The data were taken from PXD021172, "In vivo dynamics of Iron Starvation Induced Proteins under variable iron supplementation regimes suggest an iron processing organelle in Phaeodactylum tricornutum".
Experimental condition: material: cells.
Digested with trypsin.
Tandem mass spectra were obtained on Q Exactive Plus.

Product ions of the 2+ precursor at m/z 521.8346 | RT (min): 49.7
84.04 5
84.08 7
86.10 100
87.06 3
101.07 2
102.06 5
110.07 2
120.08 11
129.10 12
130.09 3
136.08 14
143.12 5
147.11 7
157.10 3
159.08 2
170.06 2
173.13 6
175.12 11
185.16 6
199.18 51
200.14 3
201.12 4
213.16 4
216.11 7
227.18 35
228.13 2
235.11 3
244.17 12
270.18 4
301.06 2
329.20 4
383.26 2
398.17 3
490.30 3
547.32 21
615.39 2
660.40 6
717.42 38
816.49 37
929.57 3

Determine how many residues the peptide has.
Its length is 10 residues.

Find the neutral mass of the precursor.
From (m/z − 1.00728) × 2 we get 1041.655 Da.

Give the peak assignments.
ion	m/z
imm. L/I	86.10
internal VG-CO	129.10
internal VG	157.10
internal GT	159.08
y1	175.12
internal LV-CO	185.16
a2	199.18
internal LV	213.16
b2	227.18
internal GIG	228.13
internal LVG	270.18
b4	383.26
y4	490.30
y5	547.32
y6	660.40
y7	717.42
y8	816.49
y9	929.57

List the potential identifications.
LLVGIGTTLR (prob. 99%)

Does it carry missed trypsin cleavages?
Count: 0.

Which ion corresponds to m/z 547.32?
It is y5 at m/z 547.32: the last 5 residues (GTTLR), charge 1+.

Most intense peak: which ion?
At m/z 86.10: imm. L/I, corresponding to the immonium ion of leucine or isoleucine.

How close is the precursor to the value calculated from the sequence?
m/z calculated: 521.8346. Resulting error: 0.0 ppm.